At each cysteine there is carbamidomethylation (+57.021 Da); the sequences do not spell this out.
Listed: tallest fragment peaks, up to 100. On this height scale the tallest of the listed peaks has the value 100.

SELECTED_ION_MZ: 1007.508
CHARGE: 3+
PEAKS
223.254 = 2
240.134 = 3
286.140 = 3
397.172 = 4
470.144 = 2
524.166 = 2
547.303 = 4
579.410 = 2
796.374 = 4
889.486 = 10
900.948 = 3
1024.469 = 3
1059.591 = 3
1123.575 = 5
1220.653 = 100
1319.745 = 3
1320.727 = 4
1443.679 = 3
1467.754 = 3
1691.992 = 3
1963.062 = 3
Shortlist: {"EGVEMIHLDVMDGKFVPNTTFLADTIK": 0.60, "none of these": 0.40}
Annotated peaks:
- 286.14: b_3
- 397.17: b_4-H2O
- 547.30: y_5
- 796.37: b_7
- 900.95: b_16 2+
- 1024.47: b_9
- 1220.65: y_11
- 1319.75: y_12

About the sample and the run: Sample origin: Nitrososphaera viennensis EN76. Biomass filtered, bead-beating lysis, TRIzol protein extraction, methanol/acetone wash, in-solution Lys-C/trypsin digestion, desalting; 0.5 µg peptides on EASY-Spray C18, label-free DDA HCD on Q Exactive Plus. Experimental condition: strain: EN76; material: cells; treatment: copper limitation (TETA chelator); time: 13 days; extract: TRIzol protein extract. Proteins were subjected to digestion with trypsin. MS/MS acquired on Q Exactive Plus. These are deconvoluted peaks, so an ion of higher charge, the precursor included, can appear at its 1+ m/z.